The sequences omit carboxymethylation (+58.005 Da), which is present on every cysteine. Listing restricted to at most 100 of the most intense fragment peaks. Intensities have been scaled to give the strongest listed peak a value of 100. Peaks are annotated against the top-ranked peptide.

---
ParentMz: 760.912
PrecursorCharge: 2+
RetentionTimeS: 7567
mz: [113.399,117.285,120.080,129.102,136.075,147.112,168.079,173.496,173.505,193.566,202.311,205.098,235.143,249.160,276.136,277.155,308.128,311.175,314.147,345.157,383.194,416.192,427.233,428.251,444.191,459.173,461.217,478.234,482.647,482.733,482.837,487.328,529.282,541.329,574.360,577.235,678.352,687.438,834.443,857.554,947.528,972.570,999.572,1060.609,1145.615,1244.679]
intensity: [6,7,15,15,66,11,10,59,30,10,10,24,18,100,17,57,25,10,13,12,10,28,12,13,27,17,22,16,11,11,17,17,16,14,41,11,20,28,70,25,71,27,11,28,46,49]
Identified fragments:
120.080	imm(F)
129.102	y1-H2O
147.112	y1
205.098	b2
276.136	b3
308.128	y2
314.147	int(GANA)
444.191	b5-NH3
461.217	b5
478.234	y4
678.352	y6
834.443	y8
947.528	y9
1060.609	y10
Ranked matches:
- FGANAILGVSLAVCK (almost certain, 99%)
Chemical formula: C68H113N17O20S; Calculated monoisotopic mass: 1519.8068 Da; Share of listed intensity explained: 32%; Bond coverage: 9 of 14; Measured neutral mass: 1519.809 Da

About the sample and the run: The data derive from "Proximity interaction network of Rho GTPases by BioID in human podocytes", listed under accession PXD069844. The specimen is from Homo sapiens. BioID proximity labelling in immortalized human podocytes with BirA-tagged RhoA, Rac1 and Cdc42 baits. Baits cover wild-type, nucleotide-free and constitutively active forms to map interactors of each nucleotide state. The enzyme used for digestion was trypsin. The instrument in this experiment was Orbitrap Fusion.